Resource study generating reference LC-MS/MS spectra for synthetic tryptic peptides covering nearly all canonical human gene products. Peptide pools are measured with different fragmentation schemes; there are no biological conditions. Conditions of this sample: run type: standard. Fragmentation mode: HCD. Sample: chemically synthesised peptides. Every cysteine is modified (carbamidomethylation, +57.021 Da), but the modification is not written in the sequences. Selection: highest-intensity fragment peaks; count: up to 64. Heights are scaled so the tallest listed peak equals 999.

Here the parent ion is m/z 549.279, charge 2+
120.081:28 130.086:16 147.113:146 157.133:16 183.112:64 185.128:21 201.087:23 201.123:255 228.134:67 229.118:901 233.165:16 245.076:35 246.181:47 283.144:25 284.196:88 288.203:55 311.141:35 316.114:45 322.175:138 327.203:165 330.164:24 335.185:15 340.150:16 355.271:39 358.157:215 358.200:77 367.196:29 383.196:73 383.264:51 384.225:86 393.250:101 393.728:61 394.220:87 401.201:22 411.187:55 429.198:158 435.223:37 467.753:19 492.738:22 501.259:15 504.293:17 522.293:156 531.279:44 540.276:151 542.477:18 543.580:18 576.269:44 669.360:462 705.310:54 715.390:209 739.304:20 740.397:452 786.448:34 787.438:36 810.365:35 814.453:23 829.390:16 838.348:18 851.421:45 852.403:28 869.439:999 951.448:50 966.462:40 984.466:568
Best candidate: LDEAFEFVK 0.99
Mods: none
Elemental formula: C52H76N10O16
Monoisotopic mass: 1096.5441 Da
Neutral mass: 1096.543 Da
Order not fixed by the main ion series: none
Peak annotations:
120.08: F immonium
130.09: y1-NH3
147.11: y1
201.09: int(EA)
201.12: a2
229.12: b2
245.08: int(DE)
246.18: y2
316.11: int(DEA)
330.16: a3
335.19: y5^2
340.15: b3-H2O
358.16: b3
393.25: y3
401.20: a4
411.19: b4-H2O
429.20: b4
435.22: y7^2
492.74: y8^2
522.29: y4
540.28: precursor-H2O^2
576.27: b5
669.36: y5
705.31: b6
740.40: y6
851.42: y7-H2O
869.44: y7
951.45: b8
966.46: y8-H2O
984.47: y8